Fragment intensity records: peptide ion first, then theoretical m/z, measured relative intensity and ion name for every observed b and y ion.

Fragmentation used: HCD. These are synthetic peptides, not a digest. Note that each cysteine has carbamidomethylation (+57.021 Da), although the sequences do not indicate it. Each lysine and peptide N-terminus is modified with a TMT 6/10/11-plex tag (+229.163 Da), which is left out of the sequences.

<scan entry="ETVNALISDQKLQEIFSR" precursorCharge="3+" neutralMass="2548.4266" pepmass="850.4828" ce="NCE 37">
<mz>175.119 262.151 359.213 409.219 460.260 522.303 559.329 625.377 651.346 673.372 689.406 744.409 746.920 779.405 790.436 829.480 846.978 857.493 886.022 892.489 903.520 939.038 950.051 970.577 996.060 1014.573 1045.594 1057.609 1071.115 1096.118 1144.649 1172.636 1188.165 1249.747 1377.805 1579.864 1692.948</mz>
<height>37 12 51 19 37 34 27 7 10 44 100 67 6 13 14 26 11 54 9 15 8 5 7 18 7 17 6 5 4 10 4 25 14 3 4 6 2</height>
<annotation>"y1" "y2" "b1" "y3" "b2" "y4" "b3" "y8^2" "y5" "b4" "y9^2" "b5" "y10^2" "y6" "y11^2" "b11^2" "y12^2" "b6" "b12^2" "y7" "y13^2" "y14^2" "b13^2" "b7" "y15^2" "b14^2" "y16^2" "b8" "b15^2" "y17^2" "b16^2" "b9" "b17^2" "y8" "y9" "y11" "y12"</annotation>
</scan>

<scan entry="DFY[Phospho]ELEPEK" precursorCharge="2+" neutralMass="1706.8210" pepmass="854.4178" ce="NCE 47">
<mz>345.197 376.276 492.266 505.318 602.371 731.414 735.295 844.498 864.338 977.422 1106.464</mz>
<height>100 47 41 12 39 4 24 2 26 4 2</height>
<annotation>"b1" "y1" "b2" "y2" "y3" "y4" "b3" "y5" "b4" "b5" "b6"</annotation>
</scan>

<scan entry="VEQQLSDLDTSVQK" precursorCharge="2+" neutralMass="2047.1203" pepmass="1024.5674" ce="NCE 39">
<mz>329.239 376.276 458.281 504.334 586.340 690.435 714.398 791.482 827.482 906.509 914.514 1019.593 1029.541 1134.620 1142.625 1221.652 1257.652 1334.736 1358.700 1445.732 1462.795 1544.801</mz>
<height>83 96 100 76 63 25 76 46 28 15 12 18 44 6 8 12 19 6 3 5 2 2</height>
<annotation>"b1" "y1" "b2" "y2" "b3" "y4" "b4" "y5" "b5" "y6" "b6" "y7" "b7" "y8" "b8" "y9" "b9" "y10" "b10" "b11" "y11" "b12"</annotation>
</scan>

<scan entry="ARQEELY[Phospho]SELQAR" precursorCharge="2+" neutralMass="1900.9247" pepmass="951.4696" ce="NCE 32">
<mz>175.119 246.156 301.207 374.215 457.308 487.299 585.367 600.287 616.341 703.373 708.324 714.410 764.866 801.370 828.895 843.452 864.414 946.403 956.536 1059.487 1188.530 1199.566 1317.572 1415.641 1656.783 1727.820</mz>
<height>100 35 9 30 45 74 20 7 8 10 39 58 25 16 42 46 38 9 16 29 14 7 11 30 19 20</height>
<annotation>"y1" "y2" "b1" "y3" "b2" "y4" "b3" "b7^2" "y5" "y6" "b9^2" "b4" "b10^2" "y12^2" "b11^2" "b5" "b12^2" "y7" "b6" "y8" "y9" "b7" "y10" "b9" "b11" "b12"</annotation>
</scan>

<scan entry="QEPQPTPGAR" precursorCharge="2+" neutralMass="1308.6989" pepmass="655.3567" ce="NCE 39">
<mz>175.119 358.229 400.230 487.271 584.324 598.331 712.383 823.442 910.483 952.485 1135.594</mz>
<height>49 53 23 92 7 21 47 100 19 17 7</height>
<annotation>"y1" "b1" "y4" "b2" "b3" "y6" "b4" "y8" "b6" "y9" "b9"</annotation>
</scan>

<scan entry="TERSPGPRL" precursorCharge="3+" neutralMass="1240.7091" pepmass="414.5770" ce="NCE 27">
<mz>132.102 270.169 308.684 313.685 331.218 352.200 385.256 391.735 429.238 442.277 460.260 477.764 539.330 626.362</mz>
<height>10 36 100 6 16 60 16 21 63 33 43 6 99 35</height>
<annotation>"y1" "y5^2" "b3^2" "y6^2" "b1" "b4^2" "y3" "y7^2" "b6^2" "y4" "b2" "b7^2" "y5" "y6"</annotation>
</scan>

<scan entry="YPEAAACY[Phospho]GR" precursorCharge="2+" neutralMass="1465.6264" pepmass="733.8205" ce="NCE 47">
<mz>175.119 232.140 393.234 475.170 490.286 619.329 635.201 690.366 706.238 761.403 777.275 832.440 848.312 1074.407</mz>
<height>74 22 100 16 5 40 12 37 17 27 10 9 23 17</height>
<annotation>"y1" "y2" "b1" "y3" "b2" "b3" "y4" "b4" "y5" "b5" "y6" "b6" "y7" "y9"</annotation>
</scan>

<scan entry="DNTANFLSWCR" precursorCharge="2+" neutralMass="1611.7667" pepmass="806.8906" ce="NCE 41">
<mz>175.119 335.150 345.197 459.240 521.229 560.288 608.261 631.325 745.368 892.436 982.456 1005.520 1053.493 1092.552 1154.541 1268.584 1438.662</mz>
<height>55 16 47 28 10 37 16 34 100 44 9 13 10 10 8 24 6</height>
<annotation>"y1" "y2" "b1" "b2" "y3" "b3" "y4" "b4" "b5" "b6" "y7" "b7" "y8" "b8" "y9" "y10" "b10"</annotation>
</scan>